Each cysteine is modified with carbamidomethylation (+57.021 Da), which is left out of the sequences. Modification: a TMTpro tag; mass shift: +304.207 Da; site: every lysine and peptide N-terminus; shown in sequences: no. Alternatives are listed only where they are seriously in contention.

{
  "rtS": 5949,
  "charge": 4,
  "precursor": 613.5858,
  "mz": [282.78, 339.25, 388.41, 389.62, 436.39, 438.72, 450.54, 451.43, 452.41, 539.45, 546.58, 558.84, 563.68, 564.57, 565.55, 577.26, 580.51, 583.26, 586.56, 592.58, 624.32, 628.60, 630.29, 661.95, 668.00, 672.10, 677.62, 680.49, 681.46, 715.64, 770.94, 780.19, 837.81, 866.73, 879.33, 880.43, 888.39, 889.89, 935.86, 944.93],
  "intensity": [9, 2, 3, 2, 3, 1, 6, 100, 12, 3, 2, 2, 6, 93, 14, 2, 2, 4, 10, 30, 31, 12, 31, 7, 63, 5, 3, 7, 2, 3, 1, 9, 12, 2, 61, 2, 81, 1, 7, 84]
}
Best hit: MPFPVNHGASSEDTLLK, 99%
Mods: only the fixed ones; Precursor error: +0.7 ppm; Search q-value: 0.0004; From protein: Ubiquitin carboxyl-terminal hydrolase isozyme L1 (UCHL1, P09936); Residues: 179-195; Species: Homo sapiens; Order not fixed by the main ion series: P2-F3, P4-A9, D13-T14
Fragment assignments: y2++ (282.78); b1 (436.39); y1 (451.43); y1 isotope (452.41); y2 (564.57); y2 isotope (565.55); b9++ (628.60); b10++ (672.10); y3 (677.62); b3 (680.49); b3 isotope (681.46); b11++ (715.64); b12++ (780.19); b13++ or y13++ (837.81); b14++ (888.39); b15++ (944.93)

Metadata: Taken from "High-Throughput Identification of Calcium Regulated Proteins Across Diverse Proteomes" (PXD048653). Species of origin: Homo sapiens. The sample: strain: HEK293T; material: cell lysate, soluble fraction after heating; treatment: thermal gradient 42-62 °C (PISA). Digested with trypsin. The instrument was Orbitrap Eclipse, and the fragmentation method was CID. Fragments were measured at unit resolution, so match them within 0.5 m/z.